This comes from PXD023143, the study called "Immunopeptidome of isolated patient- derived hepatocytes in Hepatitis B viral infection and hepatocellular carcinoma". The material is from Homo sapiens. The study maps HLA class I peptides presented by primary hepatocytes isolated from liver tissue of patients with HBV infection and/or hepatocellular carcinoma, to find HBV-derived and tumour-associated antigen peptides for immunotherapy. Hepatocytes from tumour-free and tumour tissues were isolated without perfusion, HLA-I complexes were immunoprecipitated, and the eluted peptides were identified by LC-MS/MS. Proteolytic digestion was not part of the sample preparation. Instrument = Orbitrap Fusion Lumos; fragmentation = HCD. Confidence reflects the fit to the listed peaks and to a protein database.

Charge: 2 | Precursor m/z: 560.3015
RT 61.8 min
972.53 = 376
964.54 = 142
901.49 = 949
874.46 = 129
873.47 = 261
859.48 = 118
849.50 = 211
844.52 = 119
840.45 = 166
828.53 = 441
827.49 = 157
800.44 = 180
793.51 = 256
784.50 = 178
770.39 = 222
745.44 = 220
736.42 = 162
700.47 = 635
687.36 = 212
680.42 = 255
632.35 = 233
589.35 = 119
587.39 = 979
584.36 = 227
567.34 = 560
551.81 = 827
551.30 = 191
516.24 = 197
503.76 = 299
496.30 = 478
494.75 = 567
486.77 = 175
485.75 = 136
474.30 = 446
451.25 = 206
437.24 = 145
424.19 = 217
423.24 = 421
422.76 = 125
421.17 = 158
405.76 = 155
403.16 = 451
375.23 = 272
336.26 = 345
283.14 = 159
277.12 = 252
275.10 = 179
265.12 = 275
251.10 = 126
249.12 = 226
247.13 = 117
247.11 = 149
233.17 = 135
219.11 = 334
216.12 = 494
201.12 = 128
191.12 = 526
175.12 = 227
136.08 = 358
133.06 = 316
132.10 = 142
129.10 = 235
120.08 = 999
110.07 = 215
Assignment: FATIRFHDL (0.99)
PTMs: none | Elemental formula: C53H78N14O13 | Intensity explained: 32% | Cleavages seen: 8 of 8 | Protein match: Signal transducer and activator of transcription 1-alpha/beta (STAT1, P42224) | Protein positions: 52-60 | Organism: Homo sapiens
Annotated peaks:
- y1+, 132.10
- y2+, 247.13
- y5+, 687.36
- y6+, 800.44
- y7+, 901.49
- y7++, 451.25
- y8+, 972.53
- y8++, 486.77
- b2+, 219.11
- b5+, 589.35
- b6+, 736.42
- b7+, 873.47
- b7++, 437.24
- b8++, 494.75
- b8-H2O++, 485.75
- a2+, 191.12
- precursor-H2O++, 551.30
- imm. H, 110.07
- imm. F, 120.08
Looks chimeric with: EYQILVVTR (2+, m/z 560.82): y1+ 175.12, y3+ 375.23, b3+ 421.17, y4+ 474.30, y5+ 587.39, y6+ 700.47, y7+ 828.53